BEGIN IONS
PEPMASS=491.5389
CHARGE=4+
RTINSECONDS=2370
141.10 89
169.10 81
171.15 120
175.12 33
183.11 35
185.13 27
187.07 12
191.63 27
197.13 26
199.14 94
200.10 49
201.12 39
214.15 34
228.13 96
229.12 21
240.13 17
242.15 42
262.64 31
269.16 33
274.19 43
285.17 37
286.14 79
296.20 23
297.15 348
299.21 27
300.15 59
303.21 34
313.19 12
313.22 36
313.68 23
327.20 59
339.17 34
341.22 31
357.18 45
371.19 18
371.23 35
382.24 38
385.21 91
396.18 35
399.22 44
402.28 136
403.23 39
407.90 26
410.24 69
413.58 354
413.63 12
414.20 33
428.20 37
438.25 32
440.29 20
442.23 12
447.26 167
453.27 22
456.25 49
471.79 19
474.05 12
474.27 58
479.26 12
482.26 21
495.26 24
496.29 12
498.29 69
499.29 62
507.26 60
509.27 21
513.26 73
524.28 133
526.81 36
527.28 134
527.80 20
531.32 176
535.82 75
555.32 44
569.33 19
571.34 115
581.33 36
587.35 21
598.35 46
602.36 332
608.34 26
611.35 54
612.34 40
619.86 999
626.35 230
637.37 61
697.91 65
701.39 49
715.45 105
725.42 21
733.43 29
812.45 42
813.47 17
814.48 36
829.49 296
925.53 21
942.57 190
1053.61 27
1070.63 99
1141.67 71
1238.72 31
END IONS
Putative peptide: VVADIAGVPAQINIAEVRK, near certain, 99%
Mods: none
Formula: C87H151N25O26
Calculated mass: 1962.1262 Da
Mass error: +0.1 ppm
Measured neutral mass: 1962.126 Da
Residues whose order the peaks leave open: A3-D4, R18-K19
Peak assignments: 303.21 [y2], 402.28 [y3], 531.32 [y4], 602.36 [y5], 715.45 [y6], 829.49 [y7], 942.57 [y8], 471.79 [y8++], 1070.63 [y9], 535.82 [y9++], 1141.67 [y10], 571.34 [y10++], 1238.72 [y11], 619.86 [y11++], 413.58 [y11+++], 697.91 [y13++], 733.43 [y14++], 199.14 [b2], 385.21 [b4], 498.29 [b5], 569.33 [b6], 626.35 [b7], 725.42 [b8], 1053.61 [y9-NH3], 526.81 [y9-H2O++], 611.35 [y11-NH3++], 608.34 [b7-H2O], 171.15 [a2], 598.35 [a7], 141.10 [int PA-CO], 169.10 [int PA], 185.13 [int IA], 187.07 [int AD], 197.13 [int VP], 200.10 [int AQ], 201.12 [int DI-CO], 214.15 [int QI-CO], 228.13 [int IN], 229.12 [int DI], 242.15 [int QI], 286.14 [int VAD], 297.15 [int PAQ], 300.15 [int ADI], 313.19 [int AQI], 341.22 [int INI], 357.18 [int DIAG], 371.19 [int ADIA], 399.22 [int VADI], 410.24 [int PAQI], 524.28 [int PAQIN], 637.37 [int PAQINI]

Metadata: Sample details: method: data-dependent acquisition. Digestion of the proteins employed trypsin. Fragmentation used: HCD.